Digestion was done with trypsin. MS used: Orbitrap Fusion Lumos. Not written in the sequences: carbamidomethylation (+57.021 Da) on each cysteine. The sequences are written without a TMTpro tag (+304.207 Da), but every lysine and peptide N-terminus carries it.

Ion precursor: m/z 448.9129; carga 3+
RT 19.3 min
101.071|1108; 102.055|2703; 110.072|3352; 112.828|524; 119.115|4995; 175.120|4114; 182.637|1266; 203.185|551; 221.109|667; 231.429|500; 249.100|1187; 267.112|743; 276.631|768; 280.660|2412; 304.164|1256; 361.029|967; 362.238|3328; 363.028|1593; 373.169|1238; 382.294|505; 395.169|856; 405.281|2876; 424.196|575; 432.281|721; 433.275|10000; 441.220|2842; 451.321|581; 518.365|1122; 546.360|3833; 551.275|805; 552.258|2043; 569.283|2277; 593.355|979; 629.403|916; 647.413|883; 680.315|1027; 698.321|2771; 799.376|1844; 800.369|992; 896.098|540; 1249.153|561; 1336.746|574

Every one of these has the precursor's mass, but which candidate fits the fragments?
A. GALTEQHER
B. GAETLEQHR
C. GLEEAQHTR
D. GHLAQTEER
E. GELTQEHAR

Choose A, GALTEQHER.

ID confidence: secure
Interpreted peaks:
Q immonium	101.071
E immonium	102.055
H immonium	110.072
y1	175.120
HE-H2O internal	249.100
HE internal	267.112
y4-NH3++	276.631
y2	304.164
b1	362.238
EQH internal	395.169
a2	405.281
y3-NH3	424.196
b2	433.275
y3	441.220
a3	518.365
b3	546.360
y4-H2O	551.275
y4-NH3	552.258
y4	569.283
b4-H2O	629.403
b4	647.413
y5-H2O	680.315
y5	698.321
y6	799.376